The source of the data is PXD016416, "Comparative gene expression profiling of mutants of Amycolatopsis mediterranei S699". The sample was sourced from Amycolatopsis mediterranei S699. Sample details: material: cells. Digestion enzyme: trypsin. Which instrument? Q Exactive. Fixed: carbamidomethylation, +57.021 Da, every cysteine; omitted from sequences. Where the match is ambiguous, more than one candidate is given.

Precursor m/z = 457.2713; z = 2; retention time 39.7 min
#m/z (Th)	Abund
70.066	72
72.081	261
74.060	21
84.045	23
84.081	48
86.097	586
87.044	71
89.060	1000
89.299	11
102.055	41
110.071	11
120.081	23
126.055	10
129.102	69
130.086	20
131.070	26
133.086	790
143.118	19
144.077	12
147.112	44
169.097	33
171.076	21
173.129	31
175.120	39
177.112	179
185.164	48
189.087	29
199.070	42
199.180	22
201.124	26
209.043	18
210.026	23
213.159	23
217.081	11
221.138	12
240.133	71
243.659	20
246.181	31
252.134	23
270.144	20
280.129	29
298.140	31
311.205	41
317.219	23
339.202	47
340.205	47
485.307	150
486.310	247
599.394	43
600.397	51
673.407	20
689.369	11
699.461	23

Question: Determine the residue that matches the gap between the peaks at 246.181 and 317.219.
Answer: It works out to 71.038, which fits alanine (A) (residue mass 71.037).

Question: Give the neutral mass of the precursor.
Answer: 912.528 Da, the result of (m/z minus 1.00728) times 2.

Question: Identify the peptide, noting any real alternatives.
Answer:
1. ESVIPAAVK (prob. 99%)

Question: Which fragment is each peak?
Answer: immonium P (70.07), immonium V (72.08), immonium E-H2O (84.05), immonium K-NH3 (84.08), immonium L/I (86.10), a1+ (102.06), y1-H2O+ (129.10), y1-NH3+ (130.09), y1+ (147.11), a2+ (189.09), b2-H2O+ (199.07), b2+ (217.08), PAA internal (240.13), y2+ (246.18), b3-H2O+ (298.14), y3+ (317.22), PAAV internal (339.20), y5+ (485.31)

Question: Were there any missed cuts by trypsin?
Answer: Missed sites: 0.

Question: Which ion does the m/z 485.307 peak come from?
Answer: The signal at m/z 485.307 is annotated y5+: the last 5 residues (PAAVK), charge 1+.

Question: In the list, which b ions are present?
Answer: b2.